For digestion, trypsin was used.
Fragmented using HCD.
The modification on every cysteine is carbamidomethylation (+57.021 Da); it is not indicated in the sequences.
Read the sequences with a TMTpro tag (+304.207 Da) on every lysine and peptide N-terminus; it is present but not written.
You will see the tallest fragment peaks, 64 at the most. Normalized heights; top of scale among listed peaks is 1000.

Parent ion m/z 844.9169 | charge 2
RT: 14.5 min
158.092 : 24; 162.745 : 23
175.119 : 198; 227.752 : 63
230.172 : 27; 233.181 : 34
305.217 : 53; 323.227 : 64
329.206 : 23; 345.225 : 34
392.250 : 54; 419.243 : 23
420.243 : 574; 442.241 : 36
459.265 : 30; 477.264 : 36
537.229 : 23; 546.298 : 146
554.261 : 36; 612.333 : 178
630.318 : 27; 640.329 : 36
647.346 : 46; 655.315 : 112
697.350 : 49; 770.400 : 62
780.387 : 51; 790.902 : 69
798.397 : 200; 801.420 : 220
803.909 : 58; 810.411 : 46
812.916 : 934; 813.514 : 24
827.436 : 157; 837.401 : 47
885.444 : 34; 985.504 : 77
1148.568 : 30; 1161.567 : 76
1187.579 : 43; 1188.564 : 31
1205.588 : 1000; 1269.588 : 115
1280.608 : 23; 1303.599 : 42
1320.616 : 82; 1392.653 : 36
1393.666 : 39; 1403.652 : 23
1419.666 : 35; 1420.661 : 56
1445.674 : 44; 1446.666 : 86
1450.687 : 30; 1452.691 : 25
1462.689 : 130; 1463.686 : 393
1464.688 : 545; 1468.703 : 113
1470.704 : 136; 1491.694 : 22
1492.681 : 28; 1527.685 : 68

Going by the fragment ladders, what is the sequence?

For the precursor at m/z 844.9169 in charge state 2+, the neutral mass is 1687.819 Da.

The y series goes from the C-terminus, and its starting value is water plus a proton (19.018):
y1 175.119: +156.101 = R
y3 345.225: +170.106 = possibly A + V, or G + L/I
y4 459.265: +114.040 = N
y5 546.298: +87.033 = S
y6 647.346: +101.048 = T
y(n) 1269.588: +622.242 = a gap, left open
Interval from the last y ion to the full peptide (MH+): 419.24 = possibly D, after taking off the terminal +304.21

b series | from N-terminus | start H+ (1.007):
b1 420.243: +419.236 = possibly D, after taking off the terminal +304.21
b2 477.264: +57.021 = G
b3 640.329: +163.065 = Y
b4 697.350: +57.021 = G
b5 798.397: +101.047 = T

Given the precursor mass, the b ion at 798.397 and the y ion at 647.346 break bonds that are 244.09 apart: possibly M(+15.99) + P

Sequence with mass gaps: (419.236 Da)GYGT(244.09 Da)TSN(170.106 Da)R.

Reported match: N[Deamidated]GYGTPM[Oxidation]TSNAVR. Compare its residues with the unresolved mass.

- [TMTpro]-N[Deamidated]: calculated 419.234, observed 419.236
- PM[Oxidation]: calculated 244.088, observed 244.09
- AV: calculated 170.106, observed 170.106
Calculated mass 1687.816 Da; observed 1687.819 Da.

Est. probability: 98%
Peaks accounted for:
m/z 175.12: y1
m/z 345.23: y3
m/z 459.27: y4
m/z 546.30: y5
m/z 647.35: y6
m/z 1269.59: y12
m/z 420.24: b1
m/z 477.26: b2
m/z 640.33: b3
m/z 697.35: b4
m/z 798.40: b5
m/z 158.09: y1-NH3
m/z 442.24: y4-NH3
m/z 630.32: y6-NH3
m/z 827.44: y8-CH4SO
m/z 985.50: y10-CH4SO
m/z 1148.57: y11-CH4SO
m/z 1205.59: y12-CH4SO
m/z 780.39: b5-H2O
m/z 1280.61: b10-CH4SO
m/z 392.25: a1
m/z 612.33: a3
m/z 770.40: a5
m/z 812.92: precursor-CH4SO^2
m/z 305.22: cleaved tag